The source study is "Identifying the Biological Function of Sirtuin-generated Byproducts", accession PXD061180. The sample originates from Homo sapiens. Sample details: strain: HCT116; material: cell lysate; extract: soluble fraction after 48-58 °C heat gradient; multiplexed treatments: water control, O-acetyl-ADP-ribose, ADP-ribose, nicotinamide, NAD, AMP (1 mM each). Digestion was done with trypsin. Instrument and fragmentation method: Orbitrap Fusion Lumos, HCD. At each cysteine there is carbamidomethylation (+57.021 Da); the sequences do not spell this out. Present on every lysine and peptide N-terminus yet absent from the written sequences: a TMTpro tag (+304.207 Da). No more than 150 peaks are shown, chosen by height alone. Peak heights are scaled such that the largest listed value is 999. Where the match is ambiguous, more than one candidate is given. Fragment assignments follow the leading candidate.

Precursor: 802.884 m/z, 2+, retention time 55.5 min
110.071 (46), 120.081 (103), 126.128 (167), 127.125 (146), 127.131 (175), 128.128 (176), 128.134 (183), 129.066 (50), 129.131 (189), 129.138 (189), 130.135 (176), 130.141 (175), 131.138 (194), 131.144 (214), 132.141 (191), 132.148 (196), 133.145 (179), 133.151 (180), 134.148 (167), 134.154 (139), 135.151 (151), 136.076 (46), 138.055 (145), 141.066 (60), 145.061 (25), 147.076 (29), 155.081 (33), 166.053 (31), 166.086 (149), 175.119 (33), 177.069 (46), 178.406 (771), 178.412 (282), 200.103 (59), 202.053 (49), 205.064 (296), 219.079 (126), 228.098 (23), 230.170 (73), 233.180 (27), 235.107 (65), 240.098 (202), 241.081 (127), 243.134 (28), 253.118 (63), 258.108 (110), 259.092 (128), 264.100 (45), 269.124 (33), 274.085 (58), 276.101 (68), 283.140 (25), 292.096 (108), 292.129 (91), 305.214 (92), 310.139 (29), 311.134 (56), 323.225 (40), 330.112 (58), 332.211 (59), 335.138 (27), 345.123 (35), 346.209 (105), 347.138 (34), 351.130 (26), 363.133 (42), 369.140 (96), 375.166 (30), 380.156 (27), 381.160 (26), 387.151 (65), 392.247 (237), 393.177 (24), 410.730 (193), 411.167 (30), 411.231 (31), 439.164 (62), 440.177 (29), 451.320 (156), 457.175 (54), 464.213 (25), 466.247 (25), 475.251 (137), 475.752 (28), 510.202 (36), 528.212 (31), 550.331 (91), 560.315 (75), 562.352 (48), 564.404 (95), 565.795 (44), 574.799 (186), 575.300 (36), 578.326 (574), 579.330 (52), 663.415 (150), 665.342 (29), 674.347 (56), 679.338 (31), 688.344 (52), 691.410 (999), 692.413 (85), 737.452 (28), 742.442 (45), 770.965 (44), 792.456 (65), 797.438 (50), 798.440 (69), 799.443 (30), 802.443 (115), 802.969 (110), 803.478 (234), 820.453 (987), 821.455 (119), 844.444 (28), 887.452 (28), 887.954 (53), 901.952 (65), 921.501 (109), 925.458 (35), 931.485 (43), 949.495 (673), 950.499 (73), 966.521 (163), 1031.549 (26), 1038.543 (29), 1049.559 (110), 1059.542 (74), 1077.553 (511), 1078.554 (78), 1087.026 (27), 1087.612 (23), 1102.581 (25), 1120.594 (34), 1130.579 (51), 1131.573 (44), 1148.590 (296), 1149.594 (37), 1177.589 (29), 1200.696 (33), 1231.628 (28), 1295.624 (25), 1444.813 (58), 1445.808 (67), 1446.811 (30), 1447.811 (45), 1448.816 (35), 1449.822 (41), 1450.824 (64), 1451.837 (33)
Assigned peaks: y1 +F at 166.086 | y2 +S at 253.118 | y3 +G at 310.139 | y4 +M(ox) at 457.175 | y5 +A at 528.212 | b1 +S at 392.247 | b2 +W at 578.326 | b3 +I at 691.410 | b4 +E at 820.453 | b5 +E at 949.495 | b6 +Q at 1077.553 | b7 +A at 1148.590 | b8 +M(ox) at 1295.624 | y2-H2O at 235.107 | y3-H2O at 292.129 | y4-CH4SO at 393.177 | y4-H2O at 439.164 | y5-CH4SO at 464.213 | y5-H2O at 510.202 | b2-H2O at 560.315 | b5-H2O at 931.485 | b6-H2O at 1059.542 | b7-H2O at 1130.579 | b8-CH4SO at 1231.628 | a2 at 550.331 | a3 at 663.415 | a4 at 792.456 | a5 at 921.501 | a6 at 1049.559 | a7 at 1120.594 | internal GS at 145.061 | internal M(ox)G-CO at 177.069 | internal QA at 200.103 | internal M(ox)G at 205.064 | internal AM(ox) at 219.079 | internal EQ-H2O at 240.098 | internal EE-H2O at 241.081 | internal IE at 243.134 | internal EQ at 258.108 | internal EE at 259.092 | internal M(ox)GS-H2O at 274.085 | internal AM(ox)G at 276.101 | internal M(ox)GS at 292.096 | internal QAM(ox) at 347.138 | internal AM(ox)GS at 363.133 | internal EEQ-H2O at 369.140 | internal EEQ at 387.151 | immonium F at 120.081 | whole tag at 305.214 | tag reporter at 126.128 | tag reporter at 127.125 | tag reporter at 127.131 | tag reporter at 128.128 | tag reporter at 128.134 | tag reporter at 129.131 | tag reporter at 129.138 | tag reporter at 130.135 | tag reporter at 130.141 | tag reporter at 131.138 | tag reporter at 131.144 | tag reporter at 132.141 | tag reporter at 132.148 | tag reporter at 133.145 | tag reporter at 133.151 | tag reporter at 134.148 | tag reporter at 134.154 | tag reporter at 135.151 | b2 isotope at 579.330 | b3 isotope at 692.413 | b4 isotope at 821.455 | b5 isotope at 950.499 | b6 isotope at 1078.554 | b7-H2O isotope at 1131.573 | b7 isotope at 1149.594
Shortlist:
1. SWIEEQAM(ox)GSF - 99%
Modified residues: oxidation on M8; Bond coverage: 10 of 10; Organism: Homo sapiens; Neutral mass: 1603.753 Da; Cleavage: one end was not made by the enzyme; Residues whose order the peaks leave open: none